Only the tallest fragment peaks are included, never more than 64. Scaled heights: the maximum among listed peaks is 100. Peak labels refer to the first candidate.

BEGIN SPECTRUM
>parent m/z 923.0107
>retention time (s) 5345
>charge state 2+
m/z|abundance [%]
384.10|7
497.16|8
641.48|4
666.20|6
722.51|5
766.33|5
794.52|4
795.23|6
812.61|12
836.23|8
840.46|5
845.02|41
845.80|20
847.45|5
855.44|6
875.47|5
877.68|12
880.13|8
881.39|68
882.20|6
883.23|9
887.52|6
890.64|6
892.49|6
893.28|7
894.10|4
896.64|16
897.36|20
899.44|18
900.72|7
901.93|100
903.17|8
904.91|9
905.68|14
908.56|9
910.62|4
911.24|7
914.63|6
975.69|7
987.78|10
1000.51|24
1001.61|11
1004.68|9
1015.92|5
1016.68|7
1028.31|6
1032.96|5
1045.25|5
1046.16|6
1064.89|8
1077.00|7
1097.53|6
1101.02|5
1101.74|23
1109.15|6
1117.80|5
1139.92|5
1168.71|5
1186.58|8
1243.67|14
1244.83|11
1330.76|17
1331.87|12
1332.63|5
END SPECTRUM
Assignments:
384.10  b(4)-H2O
497.16  b(5)-H2O
641.48  b(7)-H2O
722.51  y(13) 2+
812.61  y(7)
845.02  y(16) 2+
899.44  y(8)
1000.51  y(9)
1001.61  y(9) 13C
1168.71  y(10)-H2O
1186.58  y(10)
1243.67  y(11)
1244.83  y(11) 13C
1330.76  y(12)
1331.87  y(12) 13C
Candidate peptides:
1. [Carbamyl]-LTGSLSGWTSPKDVILK (prob. 0.85)
PTMs: carbamylation on the N-terminus
Molecular formula: C83H137N21O26
Monoisotopic mass: 1844.0044 Da
Error: +1.3 ppm
Cleavages seen: 8 of 16
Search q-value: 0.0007
Source protein: Aconitate hydratase, mitochondrial (Aco2, Q99KI0)

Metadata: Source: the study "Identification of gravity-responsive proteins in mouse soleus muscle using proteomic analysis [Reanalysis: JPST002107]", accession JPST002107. The biological source of the sample is Mus musculus. Proteins were digested with trypsin. The fragmentation method was CID, and the measurements were made on LTQ Orbitrap Elite. MS2 resolution: low (0.5 m/z tolerance).